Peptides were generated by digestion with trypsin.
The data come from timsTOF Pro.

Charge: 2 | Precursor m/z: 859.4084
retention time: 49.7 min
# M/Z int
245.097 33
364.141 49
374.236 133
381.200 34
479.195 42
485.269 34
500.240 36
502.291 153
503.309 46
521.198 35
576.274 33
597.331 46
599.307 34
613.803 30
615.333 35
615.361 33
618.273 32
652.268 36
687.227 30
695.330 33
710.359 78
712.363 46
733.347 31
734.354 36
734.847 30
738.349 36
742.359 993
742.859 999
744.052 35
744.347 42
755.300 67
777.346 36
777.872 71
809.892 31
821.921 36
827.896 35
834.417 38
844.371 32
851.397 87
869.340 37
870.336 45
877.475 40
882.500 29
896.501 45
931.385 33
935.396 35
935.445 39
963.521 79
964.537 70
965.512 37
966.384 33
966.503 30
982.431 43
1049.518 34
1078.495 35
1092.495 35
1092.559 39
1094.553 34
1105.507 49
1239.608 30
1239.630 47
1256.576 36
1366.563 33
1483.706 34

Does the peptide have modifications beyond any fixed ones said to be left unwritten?
Yes, it bears oxidation on M4.

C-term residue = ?
It is lysine (K).

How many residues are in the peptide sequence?
A total of 14 residues.

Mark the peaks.
* 374.236 = y3
* 502.291 = y4
* 963.521 = y8
* 1092.559 = y9
* 1239.630 = y10
* 1483.706 = y12
* 742.359 = y12++
* 777.872 = y13++
* 479.195 = b4
* 755.300 = b6
* 485.269 = y4-NH3
* 710.359 = y12-CH4SO++
* 733.347 = y12-H2O++
* 742.859 = y12++ 13C

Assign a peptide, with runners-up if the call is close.
YAPM[Oxidation]FESNFIQINK [99%]